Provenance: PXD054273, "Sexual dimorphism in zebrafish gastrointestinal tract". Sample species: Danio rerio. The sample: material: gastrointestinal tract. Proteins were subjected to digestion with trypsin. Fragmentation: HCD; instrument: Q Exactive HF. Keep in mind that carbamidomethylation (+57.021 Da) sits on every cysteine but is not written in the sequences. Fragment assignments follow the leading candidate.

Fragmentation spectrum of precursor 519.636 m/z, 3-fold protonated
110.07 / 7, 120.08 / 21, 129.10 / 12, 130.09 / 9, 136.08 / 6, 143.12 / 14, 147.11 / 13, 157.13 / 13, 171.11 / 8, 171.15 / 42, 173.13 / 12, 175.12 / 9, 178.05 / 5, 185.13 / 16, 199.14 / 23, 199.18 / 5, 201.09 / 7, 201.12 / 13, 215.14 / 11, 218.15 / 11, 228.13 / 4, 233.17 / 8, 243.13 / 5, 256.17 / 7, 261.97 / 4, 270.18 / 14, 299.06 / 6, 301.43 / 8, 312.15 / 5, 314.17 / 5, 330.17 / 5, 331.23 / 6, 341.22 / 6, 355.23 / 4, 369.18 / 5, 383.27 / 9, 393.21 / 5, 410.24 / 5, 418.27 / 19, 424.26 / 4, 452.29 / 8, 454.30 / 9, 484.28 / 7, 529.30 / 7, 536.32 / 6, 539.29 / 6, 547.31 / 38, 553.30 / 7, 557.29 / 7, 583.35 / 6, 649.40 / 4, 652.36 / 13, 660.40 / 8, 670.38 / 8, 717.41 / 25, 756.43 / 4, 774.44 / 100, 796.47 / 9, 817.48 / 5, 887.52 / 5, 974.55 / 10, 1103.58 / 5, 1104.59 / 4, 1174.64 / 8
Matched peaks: 147.11 -> y1 | 218.15 -> y2 | 331.23 -> y3 | 418.27 -> y4 | 547.31 -> y5 | 660.40 -> y6 | 717.41 -> y7 | 774.44 -> y8 | 887.52 -> y9 | 974.55 -> y10 | 1174.64 -> y12 | 199.14 -> b2 | 270.18 -> b3 | 383.27 -> b4 | 454.30 -> b5 | 583.35 -> b6 | 670.38 -> b7 | 129.10 -> y1-H2O | 130.09 -> y1-NH3 | 201.12 -> y2-NH3 | 529.30 -> y5-H2O | 756.43 -> y8-H2O | 652.36 -> b7-H2O | 171.15 -> a2 | 143.12 -> internal VA-CO | 157.13 -> internal AL-CO | 171.11 -> internal VA | 185.13 -> internal AL | 201.09 -> internal AE | 215.14 -> internal IE-CO | 228.13 -> internal LGG | 243.13 -> internal IE | 256.17 -> internal ALA | 312.15 -> internal ESL-H2O | 314.17 -> internal LAE | 330.17 -> internal ESL | 341.22 -> internal LGGI | 355.23 -> internal VALA
Candidate: VVALAESLGGIESLAK
Est. probability: 99%
Modifications: none
Monoisotopic mass: 1555.8821 Da
Matched intensity: 75%
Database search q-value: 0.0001
Species: Danio rerio
Residues whose order the peaks leave open: none